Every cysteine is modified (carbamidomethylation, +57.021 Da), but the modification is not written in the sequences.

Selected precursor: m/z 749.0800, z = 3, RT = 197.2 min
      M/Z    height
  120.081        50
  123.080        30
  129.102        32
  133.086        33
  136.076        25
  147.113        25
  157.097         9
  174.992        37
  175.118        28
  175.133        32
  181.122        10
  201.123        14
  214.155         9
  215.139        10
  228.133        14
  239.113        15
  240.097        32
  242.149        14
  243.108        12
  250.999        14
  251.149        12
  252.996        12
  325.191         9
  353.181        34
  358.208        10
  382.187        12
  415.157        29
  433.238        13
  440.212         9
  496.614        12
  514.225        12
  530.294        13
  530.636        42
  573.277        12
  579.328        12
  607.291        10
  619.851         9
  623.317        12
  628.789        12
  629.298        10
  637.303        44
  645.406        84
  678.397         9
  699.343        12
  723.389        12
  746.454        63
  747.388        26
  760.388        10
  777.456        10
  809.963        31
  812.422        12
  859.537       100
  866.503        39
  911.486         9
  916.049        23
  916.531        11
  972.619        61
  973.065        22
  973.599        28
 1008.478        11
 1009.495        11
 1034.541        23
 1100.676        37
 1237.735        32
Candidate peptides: {"(carb)-EQNVLHMLHQILTPFLLR": 0.99}
PTMs: carbamylation on the N-terminus; Calculated monoisotopic mass: 2244.2201 Da; Mass error: -0.9 ppm; From protein: Lymphoid-specific helicase (HELLS, Q9NRZ9); Location: 433-450; Organism: Homo sapiens
Peak annotations:
859.537 → y7
645.406 → y5
746.454 → y6
972.619 → y8
120.081 → F immonium
637.303 → b10 2+
866.503 → y14 2+
1100.676 → y9
1237.735 → y10
809.963 → y13 2+
415.157 → b3
175.118 → y1
973.065 → y16 2+
242.149 → int. QI
382.187 → int. LHM
628.789 → b10-NH3 2+
573.277 → b9 2+
514.225 → b4
251.149 → int. LH
243.108 → int. QN
215.139 → int. LT
358.208 → int. PFL
214.155 → int. QI-CO

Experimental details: Organism of origin: Homo sapiens. Sample conditions: run type: fraction series; strain: HEK293; material: cells; dose: 1 mg peptide; fraction: 04. Digestion of the proteins employed trypsin. Peptides were fragmented with HCD.